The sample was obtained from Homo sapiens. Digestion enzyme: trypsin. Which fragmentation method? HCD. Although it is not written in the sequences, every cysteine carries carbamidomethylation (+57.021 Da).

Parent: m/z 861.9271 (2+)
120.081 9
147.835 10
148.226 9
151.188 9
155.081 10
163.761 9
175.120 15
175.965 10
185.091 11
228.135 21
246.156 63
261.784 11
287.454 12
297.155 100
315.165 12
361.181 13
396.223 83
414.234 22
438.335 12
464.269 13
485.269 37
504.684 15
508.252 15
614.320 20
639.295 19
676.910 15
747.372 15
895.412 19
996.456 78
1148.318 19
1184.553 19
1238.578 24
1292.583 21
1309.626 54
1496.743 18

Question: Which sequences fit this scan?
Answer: (+43.01)-ALSVAELTQQMFDAR
Conf.: 0.99

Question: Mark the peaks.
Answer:
imm(F)	120.08
y1	175.12
b2	228.14
y2	246.16
b3-H2O	297.16
b3	315.17
y3	361.18
b4-H2O	396.22
b4	414.23
b5	485.27
y4	508.25
b6	614.32
y5	639.30
y7	895.41
y8	996.46
y10	1238.58
y11-NH3	1292.58
y11	1309.63

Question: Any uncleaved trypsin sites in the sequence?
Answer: Missed sites: 0.

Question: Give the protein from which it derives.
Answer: Tubulin beta-1 chain (TUBB1, Q9H4B7), residues 283 to 297.